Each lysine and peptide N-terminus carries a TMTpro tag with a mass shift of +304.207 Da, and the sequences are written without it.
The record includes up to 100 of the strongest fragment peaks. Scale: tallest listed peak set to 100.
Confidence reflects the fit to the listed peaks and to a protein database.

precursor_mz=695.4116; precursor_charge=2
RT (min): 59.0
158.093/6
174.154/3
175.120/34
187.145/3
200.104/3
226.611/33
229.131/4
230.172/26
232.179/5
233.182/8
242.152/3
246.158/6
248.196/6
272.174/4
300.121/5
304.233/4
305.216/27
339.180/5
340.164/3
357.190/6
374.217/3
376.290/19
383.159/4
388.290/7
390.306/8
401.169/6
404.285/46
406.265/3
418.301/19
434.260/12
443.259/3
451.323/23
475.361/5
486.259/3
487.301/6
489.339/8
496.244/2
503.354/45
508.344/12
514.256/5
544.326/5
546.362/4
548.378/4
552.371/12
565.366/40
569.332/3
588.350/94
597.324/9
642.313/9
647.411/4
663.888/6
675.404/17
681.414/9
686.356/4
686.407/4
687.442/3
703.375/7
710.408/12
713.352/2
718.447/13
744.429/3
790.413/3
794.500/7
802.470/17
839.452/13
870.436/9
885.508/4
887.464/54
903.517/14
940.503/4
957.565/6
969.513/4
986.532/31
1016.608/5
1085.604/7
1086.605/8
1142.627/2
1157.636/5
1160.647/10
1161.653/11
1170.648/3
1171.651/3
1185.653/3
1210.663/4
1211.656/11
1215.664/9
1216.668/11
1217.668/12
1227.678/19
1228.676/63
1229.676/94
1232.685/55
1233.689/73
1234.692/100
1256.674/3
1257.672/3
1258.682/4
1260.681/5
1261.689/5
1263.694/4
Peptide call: VVPSDTLQAR
Confidence: 99%
Elemental formula: C54[13C]7H105N15[15N]2O19
Mass error: +9.9 ppm
Intensity explained: 35%
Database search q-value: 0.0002
From protein: Metabotropic glutamate receptor 1 (Grm1, P97772)
Location: 204-213
Residues the ladder does not order: none
Annotated peaks: 158.09 [y_1-NH3], 175.12 [y_1], 229.13 [y_2-NH3], 246.16 [y_2], 300.12 [internal PSD], 305.22 [intact tag], 357.19 [y_3-NH3], 374.22 [y_3], 376.29 [a_1], 401.17 [internal PSDT], 404.29 [b_1], 475.36 [a_2], 487.30 [y_4], 503.35 [b_2], 514.26 [internal PSDTL], 588.35 [y_5], 642.31 [internal PSDTLQ], 686.36 [y_6-NH3], 686.41 [parent-H2O^2], 687.44 [b_4], 703.38 [y_6], 790.41 [y_7], 802.47 [b_5], 870.44 [y_8-NH3], 885.51 [b_6-H2O], 887.46 [y_8], 903.52 [b_6], 969.51 [y_9-NH3], 986.53 [y_9], 1016.61 [b_7]

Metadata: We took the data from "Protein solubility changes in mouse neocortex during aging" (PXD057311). Derived from Mus musculus. The sample: run type: fraction series; material: neocortex; fraction: basic pH fraction 64. enzyme=trypsin. Acquisition details: instrument Orbitrap Exploris 480, fragmentation HCD.